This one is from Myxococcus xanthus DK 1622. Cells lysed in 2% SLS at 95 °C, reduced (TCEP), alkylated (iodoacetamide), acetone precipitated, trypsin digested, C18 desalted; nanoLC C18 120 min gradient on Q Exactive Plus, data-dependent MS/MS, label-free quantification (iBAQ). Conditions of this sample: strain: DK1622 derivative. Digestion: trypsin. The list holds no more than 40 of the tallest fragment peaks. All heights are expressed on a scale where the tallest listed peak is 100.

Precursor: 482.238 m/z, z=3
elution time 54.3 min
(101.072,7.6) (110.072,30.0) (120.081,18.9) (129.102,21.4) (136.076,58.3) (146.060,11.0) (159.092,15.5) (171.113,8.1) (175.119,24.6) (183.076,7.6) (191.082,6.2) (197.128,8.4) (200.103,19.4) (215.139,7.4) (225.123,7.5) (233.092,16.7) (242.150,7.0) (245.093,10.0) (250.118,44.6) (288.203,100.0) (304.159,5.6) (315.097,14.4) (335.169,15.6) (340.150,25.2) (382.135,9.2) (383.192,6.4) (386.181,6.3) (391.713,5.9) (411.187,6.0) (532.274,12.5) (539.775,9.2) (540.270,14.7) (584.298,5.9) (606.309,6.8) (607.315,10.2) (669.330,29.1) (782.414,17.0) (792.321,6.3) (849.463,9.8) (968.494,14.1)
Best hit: NYAQWLHEDIR 99%
Calculated monoisotopic mass: 1443.6895 Da | Intensity explained: 67% | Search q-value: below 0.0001 | Measured neutral mass: 1443.692 Da | Residues whose order the peaks leave open: N1-Y2, A3-Q4, E8-D9
Assigned peaks: 175.119: y1+, 288.203: y2+, 532.274: y4+, 669.330: y5+, 335.169: y5++, 782.414: y6+, 391.713: y6++, 968.494: y7+, 584.298: y9++, 539.775: y8-H2O++, 540.270: y8-NH3++, 250.118: a2+, 200.103: AQ internal, 382.135: HED internal, 386.181: AQW internal, 101.072: imm(Q), 110.072: imm(H), 136.076: imm(Y), 159.092: imm(W)